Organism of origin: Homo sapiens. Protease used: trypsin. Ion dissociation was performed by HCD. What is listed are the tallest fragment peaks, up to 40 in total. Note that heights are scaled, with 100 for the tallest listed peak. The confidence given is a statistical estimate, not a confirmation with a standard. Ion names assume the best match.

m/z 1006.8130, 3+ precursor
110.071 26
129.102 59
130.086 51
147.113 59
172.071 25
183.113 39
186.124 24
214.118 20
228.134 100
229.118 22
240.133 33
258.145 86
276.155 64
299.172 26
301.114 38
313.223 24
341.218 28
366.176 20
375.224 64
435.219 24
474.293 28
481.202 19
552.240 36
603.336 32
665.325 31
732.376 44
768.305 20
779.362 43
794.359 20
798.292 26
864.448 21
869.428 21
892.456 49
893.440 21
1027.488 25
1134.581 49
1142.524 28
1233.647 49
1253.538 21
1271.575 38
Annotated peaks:
* 110.07 = immonium H
* 129.10 = y1-18
* 130.09 = y1-17
* 147.11 = y1
* 186.12 = int. NV-28
* 214.12 = int. NV
* 228.13 = b3
* 229.12 = int. EV
* 258.15 = y2-18
* 276.16 = y2
* 301.11 = int. GEN
* 313.22 = a4
* 341.22 = b4
* 366.18 = int. DHL
* 375.22 = y3
* 435.22 = y7(2+)
* 474.29 = y4
* 481.20 = int. DDHL
* 603.34 = y5
* 732.38 = y6
* 779.36 = b8
* 869.43 = y7
* 892.46 = b9
* 1134.58 = b11
* 1142.52 = y10
* 1233.65 = b12
* 1271.58 = y11
Peptide: AGVLADDHLIEVN(deam)GENVEDASHEEVVEK (weak, 50%); alternatively AGVLADDHLIEVNGENVEDASHEEVVEK with an M+1 precursor (very weak, 30%); alternatively AGVLADDHLIEVNGEN(deam)VEDASHEEVVEK (very weak, 15%)
Measured neutral mass: 3017.417 Da